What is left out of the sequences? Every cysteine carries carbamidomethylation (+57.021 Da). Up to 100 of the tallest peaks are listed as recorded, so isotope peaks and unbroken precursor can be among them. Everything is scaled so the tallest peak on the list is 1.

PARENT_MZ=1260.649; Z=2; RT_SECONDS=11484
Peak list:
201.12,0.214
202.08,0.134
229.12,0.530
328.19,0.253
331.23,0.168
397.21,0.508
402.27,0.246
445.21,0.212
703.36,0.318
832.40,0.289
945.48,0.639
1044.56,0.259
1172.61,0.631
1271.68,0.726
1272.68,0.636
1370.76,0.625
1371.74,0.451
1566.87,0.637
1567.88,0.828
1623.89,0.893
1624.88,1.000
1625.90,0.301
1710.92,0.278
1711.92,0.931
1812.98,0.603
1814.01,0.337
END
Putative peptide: DLVSFM[Oxidation]TSGPVVVQVLEGEDAIAK
Confidence: 99%
Modified residues: oxidation on M6; Elemental formula: C111H182N26O38S; Explained intensity: 69%; Backbone bonds with an ion: 14 of 23; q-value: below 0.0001; Protein: Nucleoside diphosphate kinase (ndk, Q59636); Residues: 62-85; Precursor neutral mass: 2519.283 Da; Stretches of unproven order: D1-L2, S4-T7, P10-V11, G18-D20, I22-K24
Fragment matches: 201.12 (a2); 229.12 (b2); 328.19 (b3); 331.23 (y3); 397.21 (b4-H2O); 402.27 (y4); 703.36 (y7); 832.40 (y8); 945.48 (y9); 1044.56 (y10); 1172.61 (y11); 1271.68 (y12); 1272.68 (y12 isotope); 1370.76 (y13); 1566.87 (y15); 1567.88 (y15 isotope); 1623.89 (y16); 1710.92 (y17)

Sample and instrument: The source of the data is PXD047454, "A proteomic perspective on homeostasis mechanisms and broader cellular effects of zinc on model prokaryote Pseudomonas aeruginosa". Organism: Pseudomonas aeruginosa PAO1. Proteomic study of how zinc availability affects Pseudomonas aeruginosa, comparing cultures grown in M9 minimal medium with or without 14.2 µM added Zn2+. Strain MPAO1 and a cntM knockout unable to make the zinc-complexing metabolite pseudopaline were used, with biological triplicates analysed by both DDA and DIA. Recorded for this sample: material: cells; medium: M9 minimal medium; time: 16 h (mid-log phase). Protein digestion was performed with trypsin. Measured on Q Exactive.